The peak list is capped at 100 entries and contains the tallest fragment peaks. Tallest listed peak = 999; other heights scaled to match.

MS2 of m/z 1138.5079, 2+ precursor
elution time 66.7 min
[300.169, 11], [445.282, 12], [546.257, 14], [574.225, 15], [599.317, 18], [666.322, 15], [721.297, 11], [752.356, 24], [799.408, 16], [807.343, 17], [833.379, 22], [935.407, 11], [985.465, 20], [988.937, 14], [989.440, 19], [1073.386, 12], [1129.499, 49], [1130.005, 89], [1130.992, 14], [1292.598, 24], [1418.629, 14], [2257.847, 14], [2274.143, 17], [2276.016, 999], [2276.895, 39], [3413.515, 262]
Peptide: LWLGEEADAQDLQC[Carbamidomethyl]TAEGGGR
Assignment confidence: probable, 90%
PTMs: carbamidomethylation on C14 | Theoretical neutral mass: 2275.0175 Da | Matched intensity: 72% | Bond coverage: 7 of 20 | Observed mass: 2275.001 Da
Annotation: 300.17 [b2] | 546.26 [y6] | 599.32 [b5] | 799.41 [b7] | 807.34 [y8] | 935.41 [y9] | 985.47 [b9] | 988.94 [y19^2] | 989.44 [y19^2 13C] | 1129.50 [precursor-H2O^2] | 1130.01 [precursor-NH3^2] | 2276.02 [precursor]

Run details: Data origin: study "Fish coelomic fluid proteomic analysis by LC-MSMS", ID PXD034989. Protein digestion was performed with trypsin. Instrument = timsTOF Pro.